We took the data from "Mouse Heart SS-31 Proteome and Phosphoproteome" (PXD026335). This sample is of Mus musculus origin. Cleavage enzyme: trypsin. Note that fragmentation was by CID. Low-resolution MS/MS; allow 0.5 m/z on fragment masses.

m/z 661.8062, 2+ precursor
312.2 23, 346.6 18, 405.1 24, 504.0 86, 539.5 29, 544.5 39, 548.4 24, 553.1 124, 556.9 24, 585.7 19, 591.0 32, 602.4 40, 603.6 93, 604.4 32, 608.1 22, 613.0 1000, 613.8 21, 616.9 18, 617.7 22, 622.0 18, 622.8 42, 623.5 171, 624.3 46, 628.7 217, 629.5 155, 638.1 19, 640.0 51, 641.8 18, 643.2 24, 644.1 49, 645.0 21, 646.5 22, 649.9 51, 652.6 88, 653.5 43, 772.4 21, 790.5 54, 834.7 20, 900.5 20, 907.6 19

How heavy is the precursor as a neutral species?
1321.598 Da = 2 × (m/z − 1.00728).

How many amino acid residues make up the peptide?
10 residues.

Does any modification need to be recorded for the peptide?
Yes. On the peptide: phosphorylation on S5.

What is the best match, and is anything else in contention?
FAWQS[+79.9663]PTIHR (near certain)

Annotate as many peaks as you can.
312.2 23 y2, 346.6 18 none, 405.1 24 b3, 504.0 86 y8-H3PO4²⁺, 539.5 29 y9-H3PO4²⁺, 544.5 39 none, 548.4 24 none, 553.1 124 y8²⁺, 556.9 24 none, 585.7 19 none, 591.0 32 none, 602.4 40 b5-H3PO4, 603.6 93 none, 604.4 32 none, 608.1 22 none, 613.0 1000 precursor-H3PO4²⁺, 613.8 21 none, 616.9 18 none, 617.7 22 none, 622.0 18 none, 622.8 42 none, 623.5 171 y5, 624.3 46 y5 iso1, 628.7 217 none, 629.5 155 none, 638.1 19 none, 640.0 51 none, 641.8 18 none, 643.2 24 none, 644.1 49 none, 645.0 21 none, 646.5 22 none, 649.9 51 none, 652.6 88 precursor-H2O²⁺, 653.5 43 none, 772.4 21 y6-H2O, 790.5 54 y6, 834.7 20 none, 900.5 20 none, 907.6 19 none